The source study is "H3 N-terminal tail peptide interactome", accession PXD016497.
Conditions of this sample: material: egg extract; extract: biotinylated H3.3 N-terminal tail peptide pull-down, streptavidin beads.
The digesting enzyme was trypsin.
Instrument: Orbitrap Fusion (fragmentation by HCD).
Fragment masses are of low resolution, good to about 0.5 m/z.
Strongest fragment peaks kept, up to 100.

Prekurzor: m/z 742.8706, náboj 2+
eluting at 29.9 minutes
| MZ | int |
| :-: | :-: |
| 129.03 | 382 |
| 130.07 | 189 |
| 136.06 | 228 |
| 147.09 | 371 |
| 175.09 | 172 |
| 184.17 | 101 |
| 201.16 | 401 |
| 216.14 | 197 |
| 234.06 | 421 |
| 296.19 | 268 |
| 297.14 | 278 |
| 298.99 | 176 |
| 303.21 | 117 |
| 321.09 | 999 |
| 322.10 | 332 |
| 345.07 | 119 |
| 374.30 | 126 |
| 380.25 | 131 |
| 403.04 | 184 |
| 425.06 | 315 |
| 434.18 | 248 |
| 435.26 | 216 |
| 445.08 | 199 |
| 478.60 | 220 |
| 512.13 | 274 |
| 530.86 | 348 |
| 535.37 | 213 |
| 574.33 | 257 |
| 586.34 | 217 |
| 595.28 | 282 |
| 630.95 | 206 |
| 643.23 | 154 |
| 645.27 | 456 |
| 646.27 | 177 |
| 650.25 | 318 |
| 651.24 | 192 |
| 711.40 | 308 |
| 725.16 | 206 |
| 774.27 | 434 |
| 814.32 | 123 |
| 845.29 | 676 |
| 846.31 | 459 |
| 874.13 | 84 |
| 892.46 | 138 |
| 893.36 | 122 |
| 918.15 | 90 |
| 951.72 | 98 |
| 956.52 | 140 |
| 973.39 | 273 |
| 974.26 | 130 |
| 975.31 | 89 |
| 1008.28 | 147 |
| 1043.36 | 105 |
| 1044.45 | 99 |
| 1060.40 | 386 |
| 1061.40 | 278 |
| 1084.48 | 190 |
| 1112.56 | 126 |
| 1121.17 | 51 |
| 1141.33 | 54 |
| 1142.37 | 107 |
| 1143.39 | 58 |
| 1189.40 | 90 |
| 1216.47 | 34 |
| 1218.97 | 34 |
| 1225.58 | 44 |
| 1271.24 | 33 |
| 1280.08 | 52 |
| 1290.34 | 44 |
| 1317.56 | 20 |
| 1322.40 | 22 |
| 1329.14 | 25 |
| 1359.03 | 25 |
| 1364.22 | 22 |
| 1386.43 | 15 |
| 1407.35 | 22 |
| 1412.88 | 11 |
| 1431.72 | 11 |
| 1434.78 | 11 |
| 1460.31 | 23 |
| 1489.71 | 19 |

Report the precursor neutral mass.
With 1.00728 as the proton mass, (m/z − 1.00728) × 2 = 1483.727 Da.

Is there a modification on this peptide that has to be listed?
Yes, the peptide carries cyclisation to pyroglutamate on the N-terminus.

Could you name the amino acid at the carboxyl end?
That is arginine (R).

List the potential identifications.
- [Gln->pyro-Glu]-QIAESQAEAEAAKR (99%)

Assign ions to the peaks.
y8 (845.29), y8 isotope (846.31), y6 (645.27), y7 (774.27), y10 (1060.40), y10^2+ (530.86), b4 (425.06), b7 (711.40), y11^2+ (595.28), y10 isotope (1061.40), b5 (512.13), y9 (973.39), b3 (296.19), y5 (574.33), y11-H2O^2+ (586.34), y12^2+ (630.95), y4 (445.08), y6 isotope (646.27), y1 (175.09), y9 isotope (974.26), y2 (303.21), y10-NH3 (1043.36), y11 (1189.40)

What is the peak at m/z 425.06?
The peak at m/z 425.06 is the ion b4, which here means the first 4 residues (QIAE), charge 1+.

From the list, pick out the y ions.
y1, y2, y4, y5, y6, y7, y8, y9, y10, y11 and y12.

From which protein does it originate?
Guanylate-binding protein 1 (LOC108705634, A0A8J1LDS4), residues 489 to 502; the same sequence is also encoded elsewhere (other genes: 3).

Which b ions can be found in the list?
b3, b4, b5 and b7.